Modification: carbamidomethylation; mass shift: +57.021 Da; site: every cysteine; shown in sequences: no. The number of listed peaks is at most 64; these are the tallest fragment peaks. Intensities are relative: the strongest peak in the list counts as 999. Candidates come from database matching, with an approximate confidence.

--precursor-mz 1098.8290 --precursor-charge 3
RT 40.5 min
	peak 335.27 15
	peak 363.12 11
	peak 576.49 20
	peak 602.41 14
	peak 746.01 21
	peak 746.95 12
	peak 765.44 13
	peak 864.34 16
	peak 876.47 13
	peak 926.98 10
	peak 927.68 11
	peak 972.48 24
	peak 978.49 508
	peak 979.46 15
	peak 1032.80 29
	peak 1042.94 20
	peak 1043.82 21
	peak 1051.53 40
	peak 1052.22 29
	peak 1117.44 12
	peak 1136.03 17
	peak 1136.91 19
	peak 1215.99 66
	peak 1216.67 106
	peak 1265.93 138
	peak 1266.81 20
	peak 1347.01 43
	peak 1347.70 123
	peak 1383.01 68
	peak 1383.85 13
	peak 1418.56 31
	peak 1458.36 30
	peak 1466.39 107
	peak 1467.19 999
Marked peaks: 746.01: y(13)++ | 1215.99: y(22)++ | 1265.93: y(23)++ | 1347.01: y(24)++ | 1383.01: y(25)++ | 1418.56: y(26)++ | 1466.39: y(27)++ | 978.49: y(27)+++ | 1051.53: y(29)+++ | 363.12: b(4)
Leading candidate: AAGYPAAYVCADTMTSSSPYIHTTSDTAQTR
Chance of being right: 90%
Other contenders: none found
Formula: C139H212N38O51S2
Calculated monoisotopic mass: 3293.4605 Da
Precursor error: +1.4 ppm
Matched intensity: 39%
Backbone bonds with an ion: 8 of 30

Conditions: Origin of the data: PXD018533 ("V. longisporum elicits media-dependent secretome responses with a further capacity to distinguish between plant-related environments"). Organism(s): Verticillium longisporum. Experimental condition: strain: Vl43; material: culture supernatant (exoproteome); medium: simulated xylem medium; time: 4 days in test medium after 4 days pre-culture. Cleaved with trypsin. Fragmentation was carried out by CID, with LTQ Orbitrap Velos as the instrument. Low-resolution MS/MS; allow 0.5 m/z on fragment masses.